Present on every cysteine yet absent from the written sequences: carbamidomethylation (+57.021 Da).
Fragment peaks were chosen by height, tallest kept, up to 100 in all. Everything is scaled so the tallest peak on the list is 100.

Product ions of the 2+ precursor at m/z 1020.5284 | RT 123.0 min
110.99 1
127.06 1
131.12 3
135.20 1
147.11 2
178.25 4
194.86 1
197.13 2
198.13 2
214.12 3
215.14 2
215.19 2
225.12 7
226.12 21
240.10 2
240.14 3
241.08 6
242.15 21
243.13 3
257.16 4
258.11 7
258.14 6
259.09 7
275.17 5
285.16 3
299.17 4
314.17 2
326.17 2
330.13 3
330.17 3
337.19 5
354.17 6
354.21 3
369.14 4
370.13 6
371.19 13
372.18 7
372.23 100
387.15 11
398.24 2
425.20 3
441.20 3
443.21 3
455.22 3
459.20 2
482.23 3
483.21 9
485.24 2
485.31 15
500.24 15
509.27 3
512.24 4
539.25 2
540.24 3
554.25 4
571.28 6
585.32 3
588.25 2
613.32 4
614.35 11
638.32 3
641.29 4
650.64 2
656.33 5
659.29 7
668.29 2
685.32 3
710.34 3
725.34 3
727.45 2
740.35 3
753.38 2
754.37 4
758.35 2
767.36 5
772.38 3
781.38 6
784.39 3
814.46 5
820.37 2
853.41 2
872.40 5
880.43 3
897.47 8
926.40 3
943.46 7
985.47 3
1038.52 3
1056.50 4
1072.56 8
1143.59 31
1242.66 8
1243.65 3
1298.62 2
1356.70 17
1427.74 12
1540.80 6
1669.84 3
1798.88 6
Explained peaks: 147.11: y1 +K, 275.17: y2 +Q, 372.23: y3 +P, 485.31: y4 +I, 614.35: y5 +E, 814.46: y7 +SI, 1072.56: y9 +EE, 1143.59: y10 +A, 1242.66: y11 +V, 1356.70: y12 +N, 1427.74: y13 +A, 242.15: b2 +IQ, 371.19: b3 +E, 500.24: b4 +E, 613.32: b5 +L, 897.47: b8 +ANV, 257.16: y2-H2O, 258.14: y2-NH3, 354.21: y3-H2O, 225.12: b2-NH3, 354.17: b3-NH3, 482.23: b4-H2O, 483.21: b4-NH3, 781.38: b7-NH3, 880.43: b8-NH3, 585.32: a5, 198.13: int(PQ-CO), 214.12: int(NV), 215.14: int(EL-CO), 226.12: int(PQ), 240.10: int(QE-H2O), 241.08: int(EE-H2O), 243.13: int(EL), 258.11: int(QE), 259.09: int(EE), 285.16: int(ANV), 299.17: int(LAN), 314.17: int(ELA), 330.13: int(AEE), 330.17: int(ESI), 369.14: int(QEE-H2O), 372.18: int(EEL), 387.15: int(QEE), 398.24: int(LANV)
Likeliest peptide: IQEELANVAEESIEIPQK
Estimated confidence: near certain
Could also be: none found
Modified residues: none | Chemical formula: C88H146N22O33 | Calculated monoisotopic mass: 2039.0423 Da | Error: -0.0 ppm | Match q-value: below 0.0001 | Organism: Caenorhabditis elegans | Measured neutral mass: 2039.042 Da | Order not fixed by the main ion series: I1-Q2, S12-I13

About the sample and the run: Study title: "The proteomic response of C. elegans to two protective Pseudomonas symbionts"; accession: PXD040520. The sample was sourced from Caenorhabditis elegans. The sample: material: whole body; genotype: wild type; treatment: Pseudomonas lurida MYb11; time: 12 h post L4 (young adult); medium: peptone-free medium plates. Digestion was done with trypsin. For these measurements the instrument was Orbitrap Fusion Lumos and fragmentation was done by HCD.